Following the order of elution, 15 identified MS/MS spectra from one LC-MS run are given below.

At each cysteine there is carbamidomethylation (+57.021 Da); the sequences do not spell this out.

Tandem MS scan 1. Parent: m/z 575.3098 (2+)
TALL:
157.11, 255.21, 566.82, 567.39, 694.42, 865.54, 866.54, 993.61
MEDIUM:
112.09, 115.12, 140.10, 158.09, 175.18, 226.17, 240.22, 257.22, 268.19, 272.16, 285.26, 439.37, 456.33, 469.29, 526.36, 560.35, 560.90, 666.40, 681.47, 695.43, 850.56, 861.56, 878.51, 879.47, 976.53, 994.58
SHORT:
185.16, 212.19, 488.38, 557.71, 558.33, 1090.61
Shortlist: {"RQPSPQPSPR": 0.99}
Bonds covered: 6 of 9
From protein: Serine/arginine repetitive matrix protein 2 (Srrm2, Q8BTI8)
Residues: 2653-2662
Species: Mus musculus
Ions assigned:
157.11,y1-H2O
175.18,y1
255.21,y2-NH3
257.22,a2
268.19,b2-NH3
272.16,y2
285.26,b2
439.37,y4-NH3
456.33,y4
469.29,b4
666.40,a6
681.47,y6
694.42,b6
695.43,b6 isotope
850.56,a8
861.56,b8-NH3
865.54,y8
866.54,y8 isotope
878.51,b8
879.47,b8 isotope
976.53,y9-NH3
993.61,y9
994.58,y9 isotope

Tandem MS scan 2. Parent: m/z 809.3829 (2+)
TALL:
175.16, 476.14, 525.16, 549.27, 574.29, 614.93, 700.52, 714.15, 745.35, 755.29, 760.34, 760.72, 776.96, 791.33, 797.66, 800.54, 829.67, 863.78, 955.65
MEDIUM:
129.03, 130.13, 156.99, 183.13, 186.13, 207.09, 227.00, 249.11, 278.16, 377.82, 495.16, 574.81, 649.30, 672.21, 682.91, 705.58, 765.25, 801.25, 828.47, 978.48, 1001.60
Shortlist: {"EGGRGGISSGGEGVQDR": 0.90}
Bonds covered: 4 of 16
From protein: A-kinase anchor protein 8 (Akap8, Q9DBR0)
Residues: 106-122
Species: Mus musculus
Ions assigned:
175.16,y1
574.29,y5
745.35,y16^2+
760.34,y7
800.54,p-H2O^2+

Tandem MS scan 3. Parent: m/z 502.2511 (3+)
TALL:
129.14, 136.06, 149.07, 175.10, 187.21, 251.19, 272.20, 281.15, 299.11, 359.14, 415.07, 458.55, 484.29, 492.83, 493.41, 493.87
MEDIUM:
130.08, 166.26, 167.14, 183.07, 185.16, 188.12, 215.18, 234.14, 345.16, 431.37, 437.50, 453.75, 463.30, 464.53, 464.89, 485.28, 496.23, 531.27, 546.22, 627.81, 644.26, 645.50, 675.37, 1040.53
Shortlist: {"LHTLDSYEDKQR": 0.99}
Bonds covered: 8 of 11
From protein: Probable splicing factor YJU2B (Yju2b, Q9D516)
Residues: 233-244
Species: Mus musculus
Ions assigned:
136.06,immonium Y
175.10,y1
251.19,b2
431.37,y3
463.30,y7^2+
464.89,y11^3+
496.23,p-H2O^3+
546.22,y4
627.81,y10^2+
675.37,y5
1040.53,y8

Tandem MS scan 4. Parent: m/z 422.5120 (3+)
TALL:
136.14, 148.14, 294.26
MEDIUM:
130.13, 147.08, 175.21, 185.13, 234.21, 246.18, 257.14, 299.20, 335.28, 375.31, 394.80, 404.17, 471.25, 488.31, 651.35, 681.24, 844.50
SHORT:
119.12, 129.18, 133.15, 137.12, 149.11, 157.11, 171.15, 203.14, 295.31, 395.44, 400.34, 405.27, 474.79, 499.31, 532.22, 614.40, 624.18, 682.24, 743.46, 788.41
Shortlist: {"DSDCHYLEAR": 0.99}
Bonds covered: 8 of 9
From protein: Dual specificity protein kinase CLK4 (Clk4, O35493)
Residues: 51-60
Species: Mus musculus
Ions assigned:
136.14,immonium Y
157.11,y1-H2O
175.21,y1
185.13,b2-H2O
203.14,b2
246.18,y2
299.20,b5-H2O^2+
375.31,y3
394.80,y6^2+
471.25,y4-NH3
474.79,y7^2+
488.31,y4
532.22,y8^2+
651.35,y5
788.41,y6

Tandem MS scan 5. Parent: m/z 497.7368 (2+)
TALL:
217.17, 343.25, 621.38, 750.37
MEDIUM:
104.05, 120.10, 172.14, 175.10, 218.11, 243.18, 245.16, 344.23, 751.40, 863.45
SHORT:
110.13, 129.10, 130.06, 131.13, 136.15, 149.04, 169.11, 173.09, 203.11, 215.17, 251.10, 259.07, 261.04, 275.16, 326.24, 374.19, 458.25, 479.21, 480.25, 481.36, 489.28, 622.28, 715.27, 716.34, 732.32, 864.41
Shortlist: {"MLEYDPAR": 0.99}
Bonds covered: 6 of 7
From protein: Dual specificity protein kinase CLK4 (Clk4, O35493)
Residues: 455-462
Species: Mus musculus
Ions assigned:
136.15,immonium Y
175.10,y1
217.17,a2
245.16,b2
326.24,y3-NH3
343.25,y3
374.19,b3
458.25,y4
621.38,y5
622.28,y5 isotope
750.37,y6
751.40,y6 isotope
863.45,y7
864.41,y7 isotope

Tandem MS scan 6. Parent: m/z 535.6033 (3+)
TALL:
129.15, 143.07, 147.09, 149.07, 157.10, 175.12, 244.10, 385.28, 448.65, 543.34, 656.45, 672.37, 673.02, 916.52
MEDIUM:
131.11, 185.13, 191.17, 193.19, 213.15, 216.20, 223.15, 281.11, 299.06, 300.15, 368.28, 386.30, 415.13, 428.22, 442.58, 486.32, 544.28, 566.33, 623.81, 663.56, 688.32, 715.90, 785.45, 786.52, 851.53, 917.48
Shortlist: {"SSSPDSKMELGTPLR": 0.99}
Bonds covered: 10 of 14
From protein: Serine/arginine repetitive matrix protein 2 (Srrm2, Q8BTI8)
Residues: 944-958
Species: Mus musculus
Ions assigned:
147.09,a2
157.10,y1-H2O or b2-H2O
175.12,y1 or b2
193.19,y3^2+
281.11,b6^2+
368.28,y3-NH3
385.28,y3
386.30,y3 isotope
448.65,y12^3+
486.32,y4
543.34,y5
544.28,y5 isotope
566.33,y10^2+
623.81,y11^2+
656.45,y6
663.56,y12-H2O^2+
672.37,y12^2+
715.90,y13^2+ or b14^2+
785.45,y7
786.52,y7 isotope
916.52,y8
917.48,y8 isotope

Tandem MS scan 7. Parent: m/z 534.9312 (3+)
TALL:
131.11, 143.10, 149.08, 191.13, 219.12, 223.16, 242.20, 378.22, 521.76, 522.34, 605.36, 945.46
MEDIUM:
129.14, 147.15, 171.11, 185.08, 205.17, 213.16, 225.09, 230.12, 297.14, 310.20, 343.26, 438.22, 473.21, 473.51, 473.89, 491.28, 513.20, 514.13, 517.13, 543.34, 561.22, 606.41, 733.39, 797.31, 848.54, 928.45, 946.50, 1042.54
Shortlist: {"SMLQTPPDQNLSGSK": 0.99}
Bonds covered: 9 of 14
From protein: Serine/arginine repetitive matrix protein 2 (Srrm2, Q8BTI8)
Residues: 969-983
Species: Mus musculus
Ions assigned:
129.14,y1-H2O
147.15,y1
191.13,a2
219.12,b2
378.22,y4
473.51,y9^2+
491.28,y5
521.76,y10^2+
543.34,b5-H2O
561.22,b5
605.36,y6
733.39,y7
848.54,y8
928.45,y9-NH3
945.46,y9
946.50,y9 isotope
1042.54,y10

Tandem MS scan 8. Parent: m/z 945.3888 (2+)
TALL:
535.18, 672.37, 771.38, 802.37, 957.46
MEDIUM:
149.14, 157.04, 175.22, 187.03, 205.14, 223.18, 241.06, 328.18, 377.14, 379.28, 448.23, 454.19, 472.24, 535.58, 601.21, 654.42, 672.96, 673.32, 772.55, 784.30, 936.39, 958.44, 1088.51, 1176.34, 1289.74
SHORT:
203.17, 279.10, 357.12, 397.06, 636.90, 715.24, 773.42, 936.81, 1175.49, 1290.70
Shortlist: {"[Gln->pyro-Glu]-QESSGENSMWVHSASDR": 0.99}
Bonds covered: 13 of 16
From protein: Corepressor interacting with RBPJ 1 (Cir1, Q9DA19)
Residues: 355-371
Species: Mus musculus
Ions assigned:
157.04,y1-H2O
175.22,y1
223.18,b2-H2O
241.06,b2
328.18,b3
377.14,y3
397.06,b4-H2O
448.23,y4
454.19,b5-H2O
472.24,b5
535.18,y5
601.21,b6
672.37,y6
715.24,b7
771.38,y7
772.55,y7 isotope
784.30,b8-H2O
802.37,b8
936.39,p-H2O^2+
957.46,y8
958.44,y8 isotope
1088.51,y9
1175.49,y10

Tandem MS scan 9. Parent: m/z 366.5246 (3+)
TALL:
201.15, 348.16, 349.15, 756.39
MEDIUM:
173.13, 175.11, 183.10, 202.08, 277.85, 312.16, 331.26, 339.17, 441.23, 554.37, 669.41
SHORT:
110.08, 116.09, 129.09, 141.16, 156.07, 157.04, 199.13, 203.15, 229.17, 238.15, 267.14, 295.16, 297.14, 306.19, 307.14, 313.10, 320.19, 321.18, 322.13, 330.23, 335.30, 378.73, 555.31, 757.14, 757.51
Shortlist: {"DLISDLEHR": 0.99}
Bonds covered: 7 of 8
From protein: Tripartite motif-containing protein 6 (Trim6, Q8BGE7)
Residues: 232-240
Species: Mus musculus
Ions assigned:
110.08,immonium H
175.11,y1
201.15,a2
229.17,b2
277.85,y4^2+
295.16,y2-NH3
312.16,y2
320.19,b6-H2O^2+
335.30,y5^2+
378.73,y6^2+
441.23,y3
554.37,y4
555.31,y4 isotope
669.41,y5
756.39,y6

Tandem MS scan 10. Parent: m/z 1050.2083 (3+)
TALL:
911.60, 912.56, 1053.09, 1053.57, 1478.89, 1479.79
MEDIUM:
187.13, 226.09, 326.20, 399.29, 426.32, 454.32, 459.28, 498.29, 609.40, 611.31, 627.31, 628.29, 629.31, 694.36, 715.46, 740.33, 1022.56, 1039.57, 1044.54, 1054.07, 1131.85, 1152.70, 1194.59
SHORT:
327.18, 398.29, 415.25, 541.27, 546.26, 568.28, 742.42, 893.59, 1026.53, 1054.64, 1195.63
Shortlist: {"LTEDSTLQGVPSLGAGGSPQTLQPVSSSHVAK": 0.90}
Bonds covered: 11 of 31
From protein: CLOCK-interacting pacemaker (Cipc, Q8R0W1)
Residues: 255-286
Species: Mus musculus
Ions assigned:
187.13,a2
326.20,b3-H2O
454.32,y4
459.28,b4
541.27,y5
546.26,b5
611.31,y6-NH3
627.31,y12^2+
629.31,b6-H2O
715.46,y7
742.42,b7-H2O
893.59,y9-H2O
911.60,y9
912.56,y9 isotope
1022.56,y10-NH3
1026.53,b10-H2O
1039.57,y10
1044.54,b10
1053.09,y22^2+
1152.70,y11
1478.89,y14
1479.79,y14 isotope

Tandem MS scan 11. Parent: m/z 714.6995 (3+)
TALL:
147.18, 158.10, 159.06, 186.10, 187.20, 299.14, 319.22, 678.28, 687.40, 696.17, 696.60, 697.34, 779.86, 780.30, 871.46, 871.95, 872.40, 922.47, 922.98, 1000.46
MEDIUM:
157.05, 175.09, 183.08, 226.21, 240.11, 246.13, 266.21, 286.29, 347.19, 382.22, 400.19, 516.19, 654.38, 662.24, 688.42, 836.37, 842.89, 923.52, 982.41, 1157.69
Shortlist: {"NALTALFTSSHQPSPQDTVK": 0.99}
Bonds covered: 10 of 19
From protein: CDKN1A interacting zinc finger protein 1 (Ciz1, Q8VEH2)
Residues: 802-821
Species: Mus musculus
Ions assigned:
147.18,y1
158.10,a2
186.10,b2
246.13,y2
299.14,b3
347.19,y3
382.22,b4-H2O
400.19,b4
687.40,y6
688.42,y6 isotope
780.30,y14^2+
836.37,y15^2+
871.46,y8
871.95,y16^2+
922.47,y17^2+
982.41,y9-NH3

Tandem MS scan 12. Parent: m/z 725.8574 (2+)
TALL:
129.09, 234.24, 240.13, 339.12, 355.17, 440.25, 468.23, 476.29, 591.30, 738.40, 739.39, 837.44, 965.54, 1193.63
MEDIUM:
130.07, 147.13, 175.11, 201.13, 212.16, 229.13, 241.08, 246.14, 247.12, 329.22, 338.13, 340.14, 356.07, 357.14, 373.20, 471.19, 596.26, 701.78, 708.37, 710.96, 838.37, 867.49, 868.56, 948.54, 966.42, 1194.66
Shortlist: {"EQDLQVFDLESK": 0.99}
Bonds covered: 9 of 11
Ions assigned:
129.09,y1-H2O
147.13,y1
234.24,y2
240.13,b2-H2O
355.17,b3-H2O
373.20,b3
468.23,b4-H2O
476.29,y4
591.30,y5
596.26,b5-H2O
738.40,y6
739.39,y6 isotope
837.44,y7
838.37,y7 isotope
948.54,y8-NH3
965.54,y8
966.42,y8 isotope
1193.63,y10
1194.66,y10 isotope

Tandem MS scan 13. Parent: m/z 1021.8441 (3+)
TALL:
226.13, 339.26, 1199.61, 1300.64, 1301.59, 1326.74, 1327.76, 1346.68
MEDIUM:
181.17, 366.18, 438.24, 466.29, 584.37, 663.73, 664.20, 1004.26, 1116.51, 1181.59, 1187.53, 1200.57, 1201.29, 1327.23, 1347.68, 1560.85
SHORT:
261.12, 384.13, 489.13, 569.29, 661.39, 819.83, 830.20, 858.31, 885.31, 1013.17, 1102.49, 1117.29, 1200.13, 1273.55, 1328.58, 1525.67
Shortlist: {"[Gln->pyro-Glu]-QKVTEECEEAIPQLVPIGETPDKENVK": 0.90}
Bonds covered: 8 of 26
From protein: Ribosomal L1 domain-containing protein 1 (Rsl1d1, Q8BVY0)
Residues: 341-367
Species: Mus musculus
Ions assigned:
339.26,b3
569.29,b5
664.20,y12^2+
819.83,b14^2+
858.31,b7
1116.51,b9 or y10
1187.53,b10
1300.64,b11
1301.59,b11 isotope
1326.74,y12
1525.67,b13

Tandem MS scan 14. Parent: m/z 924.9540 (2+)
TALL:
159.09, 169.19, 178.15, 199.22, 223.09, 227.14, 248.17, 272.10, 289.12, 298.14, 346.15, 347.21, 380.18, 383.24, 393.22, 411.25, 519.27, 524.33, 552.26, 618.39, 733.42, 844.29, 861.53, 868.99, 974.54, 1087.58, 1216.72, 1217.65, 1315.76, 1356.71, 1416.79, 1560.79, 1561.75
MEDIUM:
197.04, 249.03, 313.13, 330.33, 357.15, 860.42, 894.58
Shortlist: {"CQGSTVELLQDVGDVTK": 0.99}
Bonds covered: 12 of 16
From protein: Tripartite motif-containing protein 6 (Trim6, Q8BGE7)
Residues: 241-257
Species: Mus musculus
Ions assigned:
248.17,y2
272.10,b2-NH3
289.12,b2
330.33,y3-NH3
346.15,b3
519.27,y5
618.39,y6
733.42,y7
861.53,y8
974.54,y9
1087.58,y10
1216.72,y11
1217.65,y11 isotope
1315.76,y12
1416.79,y13
1560.79,y15
1561.75,y15 isotope

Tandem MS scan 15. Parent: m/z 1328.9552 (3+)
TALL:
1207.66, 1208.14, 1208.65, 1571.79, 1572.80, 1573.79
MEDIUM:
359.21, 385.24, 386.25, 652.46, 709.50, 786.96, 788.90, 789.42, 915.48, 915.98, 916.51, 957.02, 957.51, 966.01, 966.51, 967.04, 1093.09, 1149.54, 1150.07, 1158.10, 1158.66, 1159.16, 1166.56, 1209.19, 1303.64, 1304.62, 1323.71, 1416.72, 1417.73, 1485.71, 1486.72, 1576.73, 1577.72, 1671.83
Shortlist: {"SRDSPTGSSGSFHLCPGVTPSSIVPGESCFSASFVQQK": 0.90}
Bonds covered: 8 of 37
From protein: Serine/arginine repetitive matrix protein 2 (Srrm2, Q8BTI8)
Residues: 990-1027
Species: Mus musculus
Ions assigned:
359.21,b3
385.24,y3-H2O
652.46,b13^2+
788.90,b15^2+
915.48,b10-NH3 or b18^2+
957.02,b19-H2O^2+
966.01,b19^2+
1158.10,b23^2+
1166.56,b12
1207.66,b24^2+
1303.64,b13
1304.62,b13 isotope
1416.72,b14
1571.79,y14
1572.80,y14 isotope
1576.73,b15
1577.72,b15 isotope

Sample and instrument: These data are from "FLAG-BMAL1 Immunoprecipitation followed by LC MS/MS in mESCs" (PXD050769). The sample comes from Mus musculus. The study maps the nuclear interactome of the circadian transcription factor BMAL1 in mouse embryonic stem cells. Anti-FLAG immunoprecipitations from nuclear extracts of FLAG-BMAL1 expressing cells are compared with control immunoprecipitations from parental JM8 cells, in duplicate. Conditions of this sample: strain: embryonic stem cells; material: nuclear extract; genotype: FLAG-BMAL1 expressing; treatment: anti-FLAG immunoprecipitation; extract: anti-FLAG pull-down, on-bead tryptic digest. For digestion, trypsin was used. Note that the data were acquired on LTQ Orbitrap with HCD fragmentation. Fragment masses are of low resolution, good to about 0.5 m/z.